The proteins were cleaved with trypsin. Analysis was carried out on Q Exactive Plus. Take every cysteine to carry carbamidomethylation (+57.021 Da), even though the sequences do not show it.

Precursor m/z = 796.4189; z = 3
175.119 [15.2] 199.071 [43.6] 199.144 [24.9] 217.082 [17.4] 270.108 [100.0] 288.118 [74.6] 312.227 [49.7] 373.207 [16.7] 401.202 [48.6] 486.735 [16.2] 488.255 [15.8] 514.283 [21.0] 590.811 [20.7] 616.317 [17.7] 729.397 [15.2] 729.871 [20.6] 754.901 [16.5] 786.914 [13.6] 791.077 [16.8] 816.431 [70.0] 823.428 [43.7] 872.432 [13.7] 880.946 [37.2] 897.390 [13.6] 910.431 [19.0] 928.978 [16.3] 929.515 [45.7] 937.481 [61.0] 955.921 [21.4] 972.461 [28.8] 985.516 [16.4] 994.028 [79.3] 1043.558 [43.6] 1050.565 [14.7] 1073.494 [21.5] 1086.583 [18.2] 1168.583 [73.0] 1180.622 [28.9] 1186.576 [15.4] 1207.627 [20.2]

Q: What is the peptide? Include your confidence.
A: DTAILIDHSLQHNLSLQNAQR
Posterior probability: 99%
Runners-up: nothing close

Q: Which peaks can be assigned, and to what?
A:
y1: 175.119
b2-H2O: 199.071
b2: 217.082
b3-H2O: 270.108
b3: 288.118
a4: 373.207
b4: 401.202
y4: 488.255
b5: 514.283
y10^2: 590.811
y5: 616.317
y6: 729.397
b13^2: 729.871
y13^2: 754.901
y7: 816.431
y14^2: 823.428
y15-NH3^2: 872.432
y15^2: 880.946
y16-NH3^2: 928.978
y8: 929.515
y16^2: 937.481
y17-NH3^2: 985.516
y17^2: 994.028
y9: 1043.558
y18^2: 1050.565
y10: 1180.622
b11: 1207.627